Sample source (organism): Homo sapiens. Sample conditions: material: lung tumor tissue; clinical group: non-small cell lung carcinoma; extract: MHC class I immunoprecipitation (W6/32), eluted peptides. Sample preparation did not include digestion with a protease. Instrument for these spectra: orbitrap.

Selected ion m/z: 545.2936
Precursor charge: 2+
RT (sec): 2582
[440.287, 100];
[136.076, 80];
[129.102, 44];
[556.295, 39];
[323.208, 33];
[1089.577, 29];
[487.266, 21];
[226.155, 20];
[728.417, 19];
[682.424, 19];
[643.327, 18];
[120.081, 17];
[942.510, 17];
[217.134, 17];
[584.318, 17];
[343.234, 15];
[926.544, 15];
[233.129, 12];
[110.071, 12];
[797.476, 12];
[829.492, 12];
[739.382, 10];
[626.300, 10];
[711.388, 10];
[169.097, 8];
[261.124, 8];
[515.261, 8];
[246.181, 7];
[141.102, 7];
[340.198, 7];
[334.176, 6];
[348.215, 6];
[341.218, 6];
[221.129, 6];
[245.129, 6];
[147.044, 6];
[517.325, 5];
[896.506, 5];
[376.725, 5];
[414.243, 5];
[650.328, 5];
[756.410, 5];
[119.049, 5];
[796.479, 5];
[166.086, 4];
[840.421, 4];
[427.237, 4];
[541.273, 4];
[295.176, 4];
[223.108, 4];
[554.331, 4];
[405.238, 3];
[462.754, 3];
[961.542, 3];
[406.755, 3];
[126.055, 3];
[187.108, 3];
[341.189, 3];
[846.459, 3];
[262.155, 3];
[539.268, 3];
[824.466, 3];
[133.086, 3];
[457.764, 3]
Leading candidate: RRQDSIPAF - secure, 98%
PTMs: none
Monoisotopic mass: 1088.5727 Da
Error: -0.0 ppm
Bond coverage: 5 of 8
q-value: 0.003
Order not shown by the fragments: R1-D4
Labelled peaks: 166.086: y(1); 334.176: y(3); 556.295: b(4); 643.327: b(5); 756.410: b(6); 427.237: b(7)^2; 462.754: b(8)^2; 539.268: b(4)-17; 626.300: b(5)-17; 739.382: b(6)-17; 728.417: a(6); 1089.577: precursor; 120.081: imm(F)